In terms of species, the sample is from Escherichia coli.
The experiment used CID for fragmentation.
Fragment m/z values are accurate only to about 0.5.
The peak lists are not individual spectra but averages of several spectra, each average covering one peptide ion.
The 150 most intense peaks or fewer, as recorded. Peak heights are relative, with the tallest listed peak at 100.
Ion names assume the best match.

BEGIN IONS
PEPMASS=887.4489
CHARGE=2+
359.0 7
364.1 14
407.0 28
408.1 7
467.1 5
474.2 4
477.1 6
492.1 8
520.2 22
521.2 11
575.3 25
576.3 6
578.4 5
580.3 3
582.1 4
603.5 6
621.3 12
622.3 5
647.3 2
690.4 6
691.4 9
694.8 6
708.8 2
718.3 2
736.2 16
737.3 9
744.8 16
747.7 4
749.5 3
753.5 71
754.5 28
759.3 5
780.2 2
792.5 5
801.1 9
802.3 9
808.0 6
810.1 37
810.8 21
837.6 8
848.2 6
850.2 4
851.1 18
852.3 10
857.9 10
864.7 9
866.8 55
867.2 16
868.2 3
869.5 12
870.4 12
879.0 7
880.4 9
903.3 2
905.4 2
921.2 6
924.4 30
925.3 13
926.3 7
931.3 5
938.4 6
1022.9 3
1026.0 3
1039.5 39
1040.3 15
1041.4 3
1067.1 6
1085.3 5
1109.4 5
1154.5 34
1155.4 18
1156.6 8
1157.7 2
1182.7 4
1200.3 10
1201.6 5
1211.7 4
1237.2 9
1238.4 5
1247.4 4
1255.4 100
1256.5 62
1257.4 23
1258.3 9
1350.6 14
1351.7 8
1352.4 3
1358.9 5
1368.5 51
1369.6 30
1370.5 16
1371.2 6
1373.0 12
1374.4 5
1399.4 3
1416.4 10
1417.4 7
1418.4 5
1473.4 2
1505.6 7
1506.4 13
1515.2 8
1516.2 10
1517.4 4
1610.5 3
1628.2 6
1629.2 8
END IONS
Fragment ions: y4 = 474.2; y9 2+ = 520.2; y5 = 575.3; y5 isotope = 576.3; y6 = 690.4; y13 2+ = 753.5; y14 2+ = 810.1; y8 = 924.4; y8 isotope = 925.3; y9 = 1039.5; y9 isotope = 1040.3; y10 = 1154.5; y10 isotope = 1155.4; y11 = 1255.4; y11 isotope = 1256.5; y12-H2O = 1350.6; y12-H2O isotope = 1351.7; y12 = 1368.5; y12 isotope = 1369.6; y13 = 1505.6
Ranked matches:
1. [+42.0106]-IIHLTDDSFDTDVLK: 99%
Modifications: acetylation on the N-terminus
Formula: C79H124N18O28
Calculated mass: 1772.8832 Da
Matched intensity: 45%
From protein: Thioredoxin 1 (trxA, P0AA25)
Residues: 5-19
Protein's organism: Escherichia coli